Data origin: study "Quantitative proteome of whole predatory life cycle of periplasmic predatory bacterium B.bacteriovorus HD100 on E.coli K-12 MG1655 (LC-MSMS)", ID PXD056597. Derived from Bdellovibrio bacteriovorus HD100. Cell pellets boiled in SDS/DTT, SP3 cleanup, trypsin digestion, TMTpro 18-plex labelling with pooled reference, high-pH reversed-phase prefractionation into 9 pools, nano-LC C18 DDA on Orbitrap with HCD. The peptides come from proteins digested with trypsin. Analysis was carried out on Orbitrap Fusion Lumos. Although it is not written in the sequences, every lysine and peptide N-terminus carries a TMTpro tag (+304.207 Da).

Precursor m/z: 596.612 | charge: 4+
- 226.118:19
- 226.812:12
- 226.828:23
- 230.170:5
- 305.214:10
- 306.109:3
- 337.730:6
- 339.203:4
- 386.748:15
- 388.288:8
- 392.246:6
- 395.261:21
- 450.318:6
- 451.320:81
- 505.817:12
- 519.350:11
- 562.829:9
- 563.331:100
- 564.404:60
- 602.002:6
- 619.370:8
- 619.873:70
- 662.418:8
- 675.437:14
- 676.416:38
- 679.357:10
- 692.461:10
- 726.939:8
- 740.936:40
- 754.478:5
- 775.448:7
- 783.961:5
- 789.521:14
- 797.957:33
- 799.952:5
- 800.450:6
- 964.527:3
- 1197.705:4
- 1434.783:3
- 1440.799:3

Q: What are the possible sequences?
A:
- SWKDLLENPQLK | 0.99

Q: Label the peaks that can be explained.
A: 226.118: PQ internal, 305.214: cleaved tag, 339.203: PQL internal, 386.748: y4-NH3++, 392.246: b1, 395.261: y4++, 451.320: y1, 505.817: b3++, 563.331: b4++, 564.404: y2, 619.873: b5++, 675.437: y3-NH3, 676.416: b6++, 692.461: y3, 740.936: b7++, 789.521: y4, 797.957: b8++

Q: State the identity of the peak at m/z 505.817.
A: The ion at m/z 505.817 is b3++, corresponding to the first 3 residues (SWK), charge 2+.

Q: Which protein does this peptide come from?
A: PotD protein (potD, Q6MN45), residues 146 to 157.

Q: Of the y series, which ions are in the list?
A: y1, y2, y3 and y4.